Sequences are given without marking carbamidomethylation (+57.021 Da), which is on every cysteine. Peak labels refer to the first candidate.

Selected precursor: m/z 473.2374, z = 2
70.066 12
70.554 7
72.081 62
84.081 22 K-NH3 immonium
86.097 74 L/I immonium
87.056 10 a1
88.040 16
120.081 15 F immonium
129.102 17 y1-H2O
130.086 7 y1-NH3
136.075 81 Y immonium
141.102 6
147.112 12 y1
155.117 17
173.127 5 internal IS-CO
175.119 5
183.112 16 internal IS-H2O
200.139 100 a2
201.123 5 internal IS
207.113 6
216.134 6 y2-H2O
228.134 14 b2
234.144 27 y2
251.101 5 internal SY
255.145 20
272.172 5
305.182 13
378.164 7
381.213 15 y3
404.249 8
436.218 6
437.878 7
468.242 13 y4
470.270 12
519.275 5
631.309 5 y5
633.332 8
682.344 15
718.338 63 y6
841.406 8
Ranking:
1. NISYSFSK	high
Formula: C43H64N10O14
Calculated mass: 944.4603 Da
Mass error: -0.1 ppm
Intensity explained: 68%
Bonds covered: 6 of 7
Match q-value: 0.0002
Protein: Shikimate dehydrogenase (SAMN05444388_105337, A0A1M5PDT7)
Location: 15-22
Precursor neutral mass: 944.460 Da
Stretches of unproven order: N1-I2

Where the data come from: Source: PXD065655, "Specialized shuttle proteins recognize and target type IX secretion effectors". Derived from Flavobacterium johnsoniae. The digest was prepared with trypsin. The measurements were made on Q Exactive Plus. The peak lists were processed by MaxQuant, which moves fragments of known charge to their 1+ m/z.